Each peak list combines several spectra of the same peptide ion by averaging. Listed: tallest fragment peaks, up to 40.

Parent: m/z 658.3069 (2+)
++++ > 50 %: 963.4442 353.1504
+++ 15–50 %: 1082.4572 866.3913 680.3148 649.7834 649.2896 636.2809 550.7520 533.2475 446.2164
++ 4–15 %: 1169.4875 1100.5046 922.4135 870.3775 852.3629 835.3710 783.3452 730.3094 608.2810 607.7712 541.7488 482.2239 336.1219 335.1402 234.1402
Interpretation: TNHPWFSPDSK [confident, 99%]
Modifications: none
Calculated mass: 1314.5993 Da
Explained intensity: 94%
Bonds covered: 9 of 10
Residues whose order the peaks leave open: P8-D9
Assigned peaks: {"234.1402": "y2", "335.1402": "b3-H2O", "336.1219": "b3-NH3", "353.1504": "b3", "446.2164": "y4", "482.2239": "y8^2", "533.2475": "y5", "550.7520": "y9^2", "607.7712": "y10^2", "608.2810": "a5", "636.2809": "b5", "649.2896": "parent-H2O^2", "649.7834": "parent-NH3^2", "680.3148": "y6", "730.3094": "internal PWFSPD", "783.3452": "b6", "852.3629": "b7-H2O", "866.3913": "y7", "870.3775": "b7", "963.4442": "y8", "1082.4572": "b9", "1100.5046": "y9", "1169.4875": "b10"}

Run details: The analysed material came from Zea mays. Acquired with CID fragmentation.